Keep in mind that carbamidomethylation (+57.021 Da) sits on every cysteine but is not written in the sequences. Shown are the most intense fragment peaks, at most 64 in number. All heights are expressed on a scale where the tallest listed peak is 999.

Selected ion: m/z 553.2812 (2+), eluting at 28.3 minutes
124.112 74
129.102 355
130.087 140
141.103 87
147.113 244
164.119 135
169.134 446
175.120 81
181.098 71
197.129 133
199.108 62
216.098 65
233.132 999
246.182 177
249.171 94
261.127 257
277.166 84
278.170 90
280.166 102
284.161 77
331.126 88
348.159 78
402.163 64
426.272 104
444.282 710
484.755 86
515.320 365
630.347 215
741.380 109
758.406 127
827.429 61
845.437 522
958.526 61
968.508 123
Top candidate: M(ox)LSQDAPTVK
Est. probability: 99%
Precursor error: -0.6 ppm; Bond coverage: 8 of 9; Protein match: Nibrin (NBN, O60934)
Fragment assignments: 129.102: y_1-18, 130.087: y_1-17, 147.113: y_1, 181.098: internal PT-18, 197.129: b_2-64, 199.108: internal PT, 216.098: internal SQ, 233.132: a_2, 246.182: y_2, 261.127: b_2, 284.161: b_3-64, 331.126: internal SQD, 348.159: b_3, 402.163: internal SQDA, 426.272: y_4-18, 444.282: y_4, 515.320: y_5, 630.347: y_6, 741.380: y_7-17, 758.406: y_7, 827.429: y_8-18, 845.437: y_8, 958.526: y_9

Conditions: Taxonomy: Homo sapiens. Proteins were subjected to digestion with trypsin. Fragmentation method: HCD.